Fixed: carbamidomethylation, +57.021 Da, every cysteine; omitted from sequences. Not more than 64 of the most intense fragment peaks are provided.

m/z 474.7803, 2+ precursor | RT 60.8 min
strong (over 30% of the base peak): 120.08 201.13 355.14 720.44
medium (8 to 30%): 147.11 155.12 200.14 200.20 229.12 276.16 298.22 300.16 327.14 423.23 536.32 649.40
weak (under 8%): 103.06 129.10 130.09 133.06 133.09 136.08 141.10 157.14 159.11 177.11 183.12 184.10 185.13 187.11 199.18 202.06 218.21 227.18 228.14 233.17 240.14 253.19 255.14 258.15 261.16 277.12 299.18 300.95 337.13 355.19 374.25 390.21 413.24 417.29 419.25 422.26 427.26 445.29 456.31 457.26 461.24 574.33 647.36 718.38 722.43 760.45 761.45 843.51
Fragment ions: 147.11 is y1, 276.16 is y2, 423.23 is y3, 536.32 is y4, 649.40 is y5, 720.44 is y6, 229.12 is b2, 300.16 is b3, 413.24 is b4, 129.10 is y1-H2O, 130.09 is y1-NH3, 258.15 is y2-H2O, 201.13 is a2, 157.14 is IA-CO internal, 185.13 is IA internal, 199.18 is LL-CO internal, 227.18 is LL internal, 233.17 is LF-CO internal, 261.16 is LF internal, 277.12 is FE internal, 298.22 is IAL internal, 374.25 is LLF internal, 390.21 is LFE internal, 445.29 is ALLF internal, 120.08 is Imm-F
Call: N[Deamidated]IALLFEK, probability 0.98
Modified residues: deamidation on N1
Calculated mass: 947.5328 Da
Precursor error: +14.0 ppm
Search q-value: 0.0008
Observed mass: 947.546 Da

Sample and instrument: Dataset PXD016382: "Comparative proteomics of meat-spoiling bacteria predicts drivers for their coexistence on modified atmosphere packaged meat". Sample conditions: material: bacterial cells; medium: meat simulation medium; time: exponential growth phase. Proteolytic enzyme: trypsin. Which instrument and fragmentation? Q Exactive HF-X and HCD.